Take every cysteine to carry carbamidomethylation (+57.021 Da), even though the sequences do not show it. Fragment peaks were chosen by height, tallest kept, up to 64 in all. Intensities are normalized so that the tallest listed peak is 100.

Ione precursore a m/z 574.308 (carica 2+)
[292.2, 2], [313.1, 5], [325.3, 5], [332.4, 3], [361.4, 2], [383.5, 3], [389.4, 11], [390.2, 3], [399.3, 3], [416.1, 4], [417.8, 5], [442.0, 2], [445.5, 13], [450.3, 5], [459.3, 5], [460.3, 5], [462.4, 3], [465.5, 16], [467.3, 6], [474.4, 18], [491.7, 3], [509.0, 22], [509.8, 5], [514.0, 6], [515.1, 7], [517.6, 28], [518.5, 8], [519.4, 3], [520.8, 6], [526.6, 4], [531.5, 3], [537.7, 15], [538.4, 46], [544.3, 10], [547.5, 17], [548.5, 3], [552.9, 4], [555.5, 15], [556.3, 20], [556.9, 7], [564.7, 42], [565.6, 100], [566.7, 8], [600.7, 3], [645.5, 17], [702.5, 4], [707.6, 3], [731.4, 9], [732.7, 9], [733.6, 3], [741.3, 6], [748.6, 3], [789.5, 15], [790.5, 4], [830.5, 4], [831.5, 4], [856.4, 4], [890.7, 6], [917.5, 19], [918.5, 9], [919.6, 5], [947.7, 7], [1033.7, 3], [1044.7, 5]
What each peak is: 389.4 y_3; 460.3 y_4; 517.6 y_5; 645.5 y_6; 732.7 y_7; 789.5 y_8; 890.7 y_9; 947.7 y_10; 474.4 y_10 2+; 465.5 y_10-H2O 2+; 509.0 y_11-H2O 2+; 731.4 a_9; 565.6 parent-H2O 2+; 390.2 y_3 isotope; 518.5 y_5 isotope; 733.6 y_7 isotope; 790.5 y_8 isotope
Candidates, best first:
1. LSGTGSQGATIR: 99%
PTMs: none
Molecular formula: C46H82N16O18
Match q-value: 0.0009
Neutral mass: 1146.601 Da

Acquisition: Taxon: Serendipita vermifera MAFF 305830. Sample details: method: 2D LC-MS/MS, LTQ Orbitrap. Enzyme: trypsin. Fragment m/z values are accurate only to about 0.5.